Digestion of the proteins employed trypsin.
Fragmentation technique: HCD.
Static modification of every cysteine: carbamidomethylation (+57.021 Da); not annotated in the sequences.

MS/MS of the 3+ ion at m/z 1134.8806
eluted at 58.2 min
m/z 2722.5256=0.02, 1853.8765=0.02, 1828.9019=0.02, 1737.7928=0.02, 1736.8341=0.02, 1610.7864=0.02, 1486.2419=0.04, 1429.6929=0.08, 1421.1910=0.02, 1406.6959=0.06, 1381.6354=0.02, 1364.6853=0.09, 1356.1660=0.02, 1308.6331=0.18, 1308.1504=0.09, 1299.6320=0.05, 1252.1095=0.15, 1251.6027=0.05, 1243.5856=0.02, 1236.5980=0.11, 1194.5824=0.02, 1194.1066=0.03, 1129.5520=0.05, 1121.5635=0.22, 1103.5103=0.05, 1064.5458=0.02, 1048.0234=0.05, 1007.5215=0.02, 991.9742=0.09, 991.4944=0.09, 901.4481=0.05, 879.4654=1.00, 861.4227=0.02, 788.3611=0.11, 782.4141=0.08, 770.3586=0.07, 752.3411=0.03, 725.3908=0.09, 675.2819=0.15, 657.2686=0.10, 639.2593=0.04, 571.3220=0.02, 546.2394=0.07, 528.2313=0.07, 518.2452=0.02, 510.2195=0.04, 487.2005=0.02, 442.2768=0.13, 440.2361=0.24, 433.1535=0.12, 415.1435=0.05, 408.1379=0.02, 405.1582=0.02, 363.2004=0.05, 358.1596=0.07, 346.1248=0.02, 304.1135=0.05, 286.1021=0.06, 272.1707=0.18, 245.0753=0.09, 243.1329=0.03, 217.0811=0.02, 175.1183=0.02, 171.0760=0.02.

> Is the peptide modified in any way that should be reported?
The answer is no.

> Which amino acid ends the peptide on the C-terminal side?
R (arginine).

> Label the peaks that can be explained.
| m/z | ion |
|---|---|
| 175.1183 | y1 +R |
| 272.1707 | y2 +P |
| 442.2768 | y4 +GL |
| 571.3220 | y5 +E |
| 725.3908 | y7 +PG |
| 363.2004 | y7^2+ |
| 782.4141 | y8 +G |
| 879.4654 | y9 +P |
| 440.2361 | y9^2+ |
| 1007.5215 | y10 +Q |
| 1064.5458 | y11 +G |
| 1121.5635 | y12 +G |
| 1236.5980 | y13 +D |
| 1406.6959 | y15 +GL |
| 1610.7864 | y17 +GF |
| 1853.8765 | y19 +EN |
| 991.4944 | y20^2+ +K |
| 1048.0234 | y21^2+ +I |
| 1129.5520 | y22^2+ +Y |
| 1251.6027 | y24^2+ +DE |
| 1308.1504 | y25^2+ +I |
| 1364.6853 | y26^2+ +I |
| 304.1135 | b3 +STD |
| 433.1535 | b4 +E |
| 546.2394 | b5 +L |
| 675.2819 | b6 +E |
| 788.3611 | b7 +I |
| 901.4481 | b8 +I |
| 1299.6320 | y25-NH3^2+ |
| 1356.1660 | y26-NH3^2+ |
| 171.0760 | b2-H2O |
| 286.1021 | b3-H2O |
| 415.1435 | b4-H2O |
| 528.2313 | b5-H2O |
| 657.2686 | b6-H2O |
| 770.3586 | b7-H2O |
| 405.1582 | a4 |
| 518.2452 | a5 |
| 217.0811 | internal TD |
| 243.1329 | internal EL |
| 245.0753 | internal DE |
| 346.1248 | internal TDE |
| 358.1596 | internal DEL |
| 408.1379 | internal DEY |
| 487.2005 | internal DELE |
| 1252.1095 | y24^2+ isotope |

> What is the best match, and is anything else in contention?
STDELEIIDEYIKENGFGLDGGQPGPGEGLPR
Estimated probability: 0.99

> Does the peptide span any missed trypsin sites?
1; cleavage was missed after K13.